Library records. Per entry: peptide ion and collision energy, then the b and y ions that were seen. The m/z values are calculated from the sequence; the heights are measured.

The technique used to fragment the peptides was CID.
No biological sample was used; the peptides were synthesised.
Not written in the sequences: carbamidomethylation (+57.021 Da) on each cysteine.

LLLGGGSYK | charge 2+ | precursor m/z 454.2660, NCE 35
<pre>
1) (681.357; 999) (y7)
2) (227.175; 390) (b2)
3) (568.273; 260) (y6)
4) (340.259; 90) (b3)
5) (341.182; 60) (y7(2+))
6) (511.324; 40) (b6)
7) (397.208; 30) (y3)
8) (794.441; 30) (y8)
</pre>

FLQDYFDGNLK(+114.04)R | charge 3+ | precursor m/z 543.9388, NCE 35
<pre>
1) (685.328; 999) (y10(2+))
2) (261.160; 180) (b2)
3) (417.257; 180) (y2)
4) (621.299; 170) (y9(2+))
5) (667.309; 160) (b5)
6) (741.870; 110) (y11(2+))
7) (530.341; 90) (y3)
8) (701.405; 90) (y5)
9) (563.786; 80) (y8(2+))
10) (482.254; 70) (y7(2+))
11) (351.206; 60) (y5(2+))
12) (389.218; 50) (b3)
13) (504.245; 50) (b4)
14) (816.432; 50) (y6)
15) (408.720; 40) (y6(2+))
16) (644.384; 30) (y4)
17) (929.404; 30) (b7)
18) (175.119; 20) (y1)
19) (265.674; 20) (y3(2+))
20) (322.696; 20) (y4(2+))
21) (728.349; 20) (b11(2+))
22) (814.377; 20) (b6)
23) (1100.468; 20) (b9)
</pre>

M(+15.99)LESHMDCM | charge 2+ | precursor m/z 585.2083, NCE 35
<pre>
1) (510.683; 999) (b8(2+))
2) (860.328; 609) (b7)
3) (310.089; 450) (y2)
4) (1020.358; 340) (b8)
5) (780.247; 210) (y6)
6) (909.290; 210) (y7)
7) (390.169; 140) (b3)
8) (745.301; 120) (b6)
9) (430.667; 100) (b7(2+))
10) (261.127; 90) (b2)
11) (425.116; 90) (y3)
12) (511.691; 70) (y8(2+))
13) (556.156; 70) (y4)
14) (614.260; 60) (b5)
15) (455.149; 50) (y7(2+))
16) (477.201; 50) (b4)
17) (693.215; 40) (y5)
18) (1022.374; 30) (y8)
19) (373.154; 20) (b6(2+))
20) (347.111; 10) (y5(2+))
</pre>

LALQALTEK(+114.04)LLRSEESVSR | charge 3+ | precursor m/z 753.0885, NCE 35
<pre>
1) (880.979; 999) (y14(2+))
2) (824.437; 843) (y13(2+))
3) (916.497; 488) (y15(2+))
4) (1037.069; 488) (y17(2+))
5) (709.392; 344) (y11(2+))
6) (773.913; 289) (y12(2+))
7) (980.527; 278) (y16(2+))
8) (475.239; 266) (y8(2+))
9) (732.948; 255) (b12(2+))
10) (793.369; 244) (y7)
11) (577.294; 178) (y5)
12) (840.986; 155) (b14(2+))
13) (531.781; 122) (y9(2+))
14) (497.308; 100) (b5)
15) (426.271; 89) (b4)
16) (588.323; 89) (y10(2+))
17) (610.392; 89) (b6)
18) (1072.587; 89) (y18(2+))
19) (905.507; 78) (b15(2+))
20) (298.213; 67) (b3)
21) (448.251; 67) (y4)
22) (711.440; 67) (b7)
23) (706.337; 44) (y6)
24) (998.557; 44) (b17(2+))
25) (598.356; 33) (b10(2+))
26) (776.464; 33) (b13(2+))
27) (949.470; 33) (y8)
28) (1195.704; 33) (b10)
29) (1308.789; 33) (b11)
30) (541.814; 22) (b9(2+))
31) (840.483; 22) (b8)
32) (1082.620; 22) (b9)
33) (224.629; 11) (y4(2+))
34) (262.151; 11) (y2)
35) (361.219; 11) (y3)
36) (397.188; 11) (y7(2+))
37) (1062.554; 11) (y9)
</pre>

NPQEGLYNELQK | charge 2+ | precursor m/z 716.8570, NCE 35
<pre>
1) (659.836; 999) (y11(2+))
2) (964.510; 579) (y8)
3) (794.404; 539) (y6)
4) (631.341; 340) (y5)
5) (639.310; 200) (b6)
6) (1093.552; 190) (y9)
7) (469.204; 180) (b4)
8) (517.298; 140) (y4)
9) (802.373; 130) (b7)
10) (907.488; 110) (y7)
11) (1286.601; 110) (b11)
12) (388.255; 100) (y3)
13) (340.162; 80) (b3)
14) (1158.543; 70) (b10)
15) (1045.458; 60) (b9)
16) (526.226; 50) (b5)
17) (275.171; 40) (y2)
18) (611.309; 40) (y10(2+))
19) (916.416; 40) (b8)
20) (1221.611; 20) (y10)
</pre>

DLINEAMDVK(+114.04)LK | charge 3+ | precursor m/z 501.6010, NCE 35
<pre>
1) (637.842; 999) (y10(2+))
2) (581.300; 200) (y9(2+))
3) (229.118; 110) (b2)
4) (601.403; 90) (y4)
5) (424.239; 30) (y6(2+))
6) (716.430; 30) (y5)
7) (342.202; 20) (b3)
8) (358.719; 20) (y5(2+))
9) (459.758; 20) (y7(2+))
10) (656.325; 20) (b6)
11) (260.197; 10) (y2)
12) (524.279; 10) (y8(2+))
13) (585.288; 10) (b5)
14) (847.471; 10) (y6)
</pre>

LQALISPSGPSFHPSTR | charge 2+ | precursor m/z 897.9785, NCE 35
<pre>
1) (1256.602; 999) (y12)
2) (1169.570; 877) (y11)
3) (1335.706; 451) (b13)
4) (460.251; 390) (y4)
5) (777.407; 268) (y15(2+))
6) (1369.686; 268) (y13)
7) (597.310; 231) (y5)
8) (831.411; 146) (y7)
9) (985.485; 146) (y9)
10) (426.271; 134) (b4)
11) (628.805; 122) (y12(2+))
12) (744.379; 122) (y6)
13) (313.187; 110) (b3)
14) (626.387; 110) (b6)
15) (867.493; 110) (b9)
16) (928.464; 110) (y8)
17) (685.347; 97) (y13(2+))
18) (741.889; 97) (y14(2+))
19) (539.355; 85) (b5)
20) (585.289; 73) (y11(2+))
21) (841.436; 73) (y16(2+))
22) (810.472; 61) (b8)
23) (1072.517; 61) (y10)
24) (723.440; 49) (b7)
25) (760.399; 49) (b15(2+))
26) (810.923; 49) (b16(2+))
27) (1198.647; 49) (b12)
28) (363.199; 37) (y3)
29) (464.735; 37) (y8(2+))
30) (1482.770; 37) (y14)
31) (1553.807; 37) (y15)
32) (1620.838; 37) (b16)
33) (668.356; 24) (b13(2+))
34) (1051.578; 24) (b11)
35) (1432.758; 24) (b14)
36) (276.167; 12) (y2)
</pre>

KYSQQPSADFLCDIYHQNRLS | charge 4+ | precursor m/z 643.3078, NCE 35
<pre>
1) (709.846; 999) (y11(2+))
2) (653.304; 959) (y10(2+))
3) (840.894; 819) (y13(2+))
4) (876.412; 629) (y14(2+))
5) (783.380; 559) (y12(2+))
6) (968.455; 549) (y16(2+))
7) (522.589; 300) (y12(3+))
8) (635.315; 300) (b5)
9) (576.770; 280) (b10(2+))
10) (919.928; 200) (y15(2+))
11) (507.256; 190) (b4)
12) (784.699; 190) (b19(3+))
13) (473.566; 180) (y11(3+))
14) (573.289; 180) (y9(2+))
15) (584.611; 180) (y14(3+))
16) (617.337; 180) (y5)
17) (560.931; 140) (y13(3+))
18) (503.235; 110) (b9(2+))
19) (410.203; 100) (b7(2+))
20) (688.658; 100) (y17(3+))
21) (515.775; 90) (y8(2+))
22) (890.437; 90) (b8)
23) (613.621; 80) (y15(3+))
24) (318.161; 70) (b5(2+))
25) (435.872; 70) (y10(3+))
26) (633.312; 70) (b11(2+))
27) (754.395; 70) (y6)
28) (819.400; 70) (b7)
29) (445.722; 60) (b8(2+))
30) (760.355; 60) (y19(3+))
31) (917.459; 60) (y7)
32) (379.198; 50) (b3)
33) (814.710; 50) (y20(3+))
34) (822.394; 50) (b20(3+))
35) (1005.464; 50) (b9)
36) (292.166; 40) (b2)
37) (377.701; 40) (y6(2+))
38) (459.233; 40) (y7(2+))
39) (489.278; 40) (y4)
40) (713.327; 40) (b12(2+))
41) (977.444; 40) (b16(2+))
42) (731.344; 30) (y18(3+))
43) (770.840; 30) (b13(2+))
44) (827.383; 30) (b14(2+))
45) (1032.484; 30) (y17(2+))
46) (1152.532; 30) (b10)
47) (254.132; 20) (b4(2+))
48) (344.186; 20) (y8(3+))
49) (366.687; 20) (b6(2+))
50) (645.972; 20) (y16(3+))
51) (694.651; 20) (b17(3+))
52) (732.367; 20) (b6)
53) (908.914; 20) (b15(2+))
54) (309.172; 10) (y5(2+))
55) (375.235; 10) (y3)
</pre>

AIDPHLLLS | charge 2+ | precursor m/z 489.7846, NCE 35
<pre>
1) (437.263; 999) (b8(2+))
2) (794.441; 673) (y7)
3) (760.435; 612) (b7)
4) (873.519; 428) (b8)
5) (679.414; 265) (y6)
6) (185.128; 245) (b2)
7) (380.721; 184) (b7(2+))
8) (219.134; 163) (y2)
9) (300.155; 163) (b3)
10) (445.302; 122) (y4)
11) (454.266; 122) (y8(2+))
12) (647.351; 41) (b6)
13) (397.208; 31) (b4)
14) (534.267; 31) (b5)
15) (582.361; 31) (y5)
16) (332.218; 20) (y3)
17) (324.179; 10) (b6(2+))
18) (340.211; 10) (y6(2+))
</pre>